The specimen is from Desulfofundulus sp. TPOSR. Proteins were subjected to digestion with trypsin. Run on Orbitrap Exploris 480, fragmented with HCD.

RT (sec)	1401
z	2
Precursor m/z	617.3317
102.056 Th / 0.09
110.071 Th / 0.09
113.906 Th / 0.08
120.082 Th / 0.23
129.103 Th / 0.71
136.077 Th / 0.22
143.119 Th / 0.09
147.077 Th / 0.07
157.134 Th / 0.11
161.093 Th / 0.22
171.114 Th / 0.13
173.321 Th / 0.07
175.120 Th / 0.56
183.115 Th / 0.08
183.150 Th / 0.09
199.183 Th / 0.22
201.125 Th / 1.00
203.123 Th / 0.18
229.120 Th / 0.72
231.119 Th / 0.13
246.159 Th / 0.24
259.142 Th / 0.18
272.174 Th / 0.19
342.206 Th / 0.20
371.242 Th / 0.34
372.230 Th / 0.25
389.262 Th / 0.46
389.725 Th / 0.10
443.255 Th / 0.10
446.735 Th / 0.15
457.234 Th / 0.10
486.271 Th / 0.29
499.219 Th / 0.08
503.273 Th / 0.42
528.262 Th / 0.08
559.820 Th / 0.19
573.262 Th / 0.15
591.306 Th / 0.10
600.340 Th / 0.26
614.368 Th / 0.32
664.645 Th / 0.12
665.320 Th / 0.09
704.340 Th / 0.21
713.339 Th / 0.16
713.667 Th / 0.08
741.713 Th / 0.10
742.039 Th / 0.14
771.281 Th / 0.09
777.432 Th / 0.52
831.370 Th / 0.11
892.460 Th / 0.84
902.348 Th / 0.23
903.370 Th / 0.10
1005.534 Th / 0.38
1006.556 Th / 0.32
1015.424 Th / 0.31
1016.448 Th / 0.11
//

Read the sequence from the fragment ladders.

At charge 2+, a precursor m/z of 617.3317 gives a neutral mass of 1232.649 Da.

The y ladder begins at 19.018 (water plus a proton) and is read from the C-terminus:
y1 175.120: +156.102 = R
y2 272.174: +97.054 = P
y3 371.242: +99.068 = V
y4 486.271: +115.029 = D
y5 614.368: +128.097 = K
y6 777.432: +163.064 = Y
y7 892.460: +115.028 = D
y8 1005.534: +113.074 = L/I
Remaining mass between the last y ion and MH+: 228.12 = a gap consistent with D + L/I, or E + V

b ladder from the N-terminus, baseline proton = 1.007:
b2 229.120: +228.113 = a gap consistent with D + L/I, or E + V, or M + P
b3 342.206: +113.086 = L/I
b4 457.234: +115.028 = D

Together the steps give {228.113}LDYKDVPR, with each open stretch written as its mass. Mass does not tell L from I, so L stands for either.

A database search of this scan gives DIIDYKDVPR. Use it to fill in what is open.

228.113: DI, 228.111 by calculation
The peptide's calculated mass is 1232.640 Da.

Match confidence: 0.99
Matched peaks: 136.077 immonium Y, 175.120 y1+, 201.125 a2+, 229.120 b2+, 272.174 y2+, 342.206 b3+, 371.242 y3+, 446.735 y7++, 457.234 b4+, 486.271 y4+, 503.273 y8++, 559.820 y9++, 614.368 y5+, 777.432 y6+, 892.460 y7+, 1005.534 y8+